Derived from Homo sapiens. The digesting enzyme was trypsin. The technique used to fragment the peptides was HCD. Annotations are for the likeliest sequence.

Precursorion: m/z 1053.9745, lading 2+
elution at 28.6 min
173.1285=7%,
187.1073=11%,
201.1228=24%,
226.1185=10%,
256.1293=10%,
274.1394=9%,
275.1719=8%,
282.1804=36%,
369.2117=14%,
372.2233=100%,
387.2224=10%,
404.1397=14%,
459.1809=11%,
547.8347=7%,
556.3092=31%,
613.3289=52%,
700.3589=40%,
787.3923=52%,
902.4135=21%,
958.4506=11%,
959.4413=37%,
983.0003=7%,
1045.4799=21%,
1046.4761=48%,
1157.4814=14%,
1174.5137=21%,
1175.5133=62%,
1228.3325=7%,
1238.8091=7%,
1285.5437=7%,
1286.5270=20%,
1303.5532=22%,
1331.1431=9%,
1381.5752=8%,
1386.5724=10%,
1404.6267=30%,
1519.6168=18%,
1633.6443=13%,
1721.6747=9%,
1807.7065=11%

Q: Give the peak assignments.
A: y3 = 275.1719; y4 = 372.2233; y6 = 556.3092; y7 = 613.3289; y8 = 700.3589; y9 = 787.3923; y10 = 902.4135; y11 = 959.4413; y12 = 1046.4761; y13 = 1175.5133; y15 = 1404.6267; b2 = 201.1228; b4 = 387.2224; b3-H2O = 282.1804; b4-H2O = 369.2117; a2 = 173.1285; int. SV = 187.1073; int. PGA = 226.1185; int. SVS-H2O = 256.1293; int. SVS = 274.1394; int. SSND = 404.1397; int. NDTQ = 459.1809

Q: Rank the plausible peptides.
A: LSVSSNDTQESGN[Deamidated]SSGPSPGAK - 0.99

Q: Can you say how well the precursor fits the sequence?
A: Calc. m/z 1053.9747, error -0.2 ppm.

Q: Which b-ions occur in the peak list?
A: b2 and b4.

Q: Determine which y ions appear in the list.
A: y3, y4, y6, y7, y8, y9, y10, y11, y12, y13 and y15.